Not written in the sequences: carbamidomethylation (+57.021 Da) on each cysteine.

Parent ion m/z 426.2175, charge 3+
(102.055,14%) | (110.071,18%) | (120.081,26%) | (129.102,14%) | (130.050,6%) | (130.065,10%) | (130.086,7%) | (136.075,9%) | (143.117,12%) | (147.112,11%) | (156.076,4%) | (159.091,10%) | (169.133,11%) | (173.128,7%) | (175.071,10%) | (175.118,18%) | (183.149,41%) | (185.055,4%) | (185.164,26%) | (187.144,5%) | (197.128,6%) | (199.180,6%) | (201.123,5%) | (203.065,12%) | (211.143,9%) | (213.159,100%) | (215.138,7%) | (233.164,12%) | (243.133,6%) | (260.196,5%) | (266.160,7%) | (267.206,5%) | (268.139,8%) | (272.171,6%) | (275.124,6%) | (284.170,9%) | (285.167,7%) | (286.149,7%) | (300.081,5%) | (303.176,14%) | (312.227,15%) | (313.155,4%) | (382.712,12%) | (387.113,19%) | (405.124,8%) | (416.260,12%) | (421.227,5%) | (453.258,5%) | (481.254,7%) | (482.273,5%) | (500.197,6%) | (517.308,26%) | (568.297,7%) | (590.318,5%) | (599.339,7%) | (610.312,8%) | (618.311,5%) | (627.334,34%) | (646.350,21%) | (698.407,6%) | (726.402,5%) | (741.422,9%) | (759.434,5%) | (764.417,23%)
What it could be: {"DSDSILETLQR": "99%"}
Molecular formula: C52H89N15O22
Intensity explained: 26%
Bonds covered: 8 of 10
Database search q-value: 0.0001
Source protein: NADH dehydrogenase [ubiquinone] flavoprotein 2, mitochondrial (Ndufv2, Q9D6J6)
Residues: 143-153
Assigned peaks: 102.055 [imm E], 175.071 [a2], 175.118 [y1], 185.055 [b2-18], 203.065 [b2], 285.167 [y2-18], 286.149 [y2-17], 300.081 [b3-18], 303.176 [y2], 387.113 [b4-18], 405.124 [b4], 416.260 [y3], 500.197 [b5-18], 517.308 [y4], 646.350 [y5], 741.422 [y6-18], 759.434 [y6]

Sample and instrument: Organism: Mus musculus. The sample: genotype: wild type. Proteins were proteolysed with trypsin. The instrument was Q Exactive Plus, and the fragmentation method was HCD.